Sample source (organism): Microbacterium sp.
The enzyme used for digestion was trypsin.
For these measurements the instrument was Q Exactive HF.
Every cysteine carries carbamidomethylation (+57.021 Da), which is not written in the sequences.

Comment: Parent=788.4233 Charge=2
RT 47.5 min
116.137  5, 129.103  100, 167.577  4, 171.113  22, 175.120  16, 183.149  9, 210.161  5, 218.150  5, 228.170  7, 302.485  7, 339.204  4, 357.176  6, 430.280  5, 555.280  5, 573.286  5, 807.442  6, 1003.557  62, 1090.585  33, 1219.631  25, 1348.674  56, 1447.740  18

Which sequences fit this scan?
KVEESPVFTELAAR
Assignment confidence: very high, 99%

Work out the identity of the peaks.
y1 175.120, b2-H2O 210.161, b2 228.170, b3-H2O 339.204, y4 430.280, b5-H2O 555.280, b5 573.286, y7 807.442, y9 1003.557, y10 1090.585, y11 1219.631, y12 1348.674, y13 1447.740

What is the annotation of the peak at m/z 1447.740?
m/z 1447.740: y13, the last 13 residues (VEESPVFTELAAR), charge 1+.

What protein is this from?
Putative proline/betaine transporter (PWF71_04965, A0AAJ5VD08, Microbacterium maritypicum), residues 218 to 231 (not unique: other genes encoding it, 1).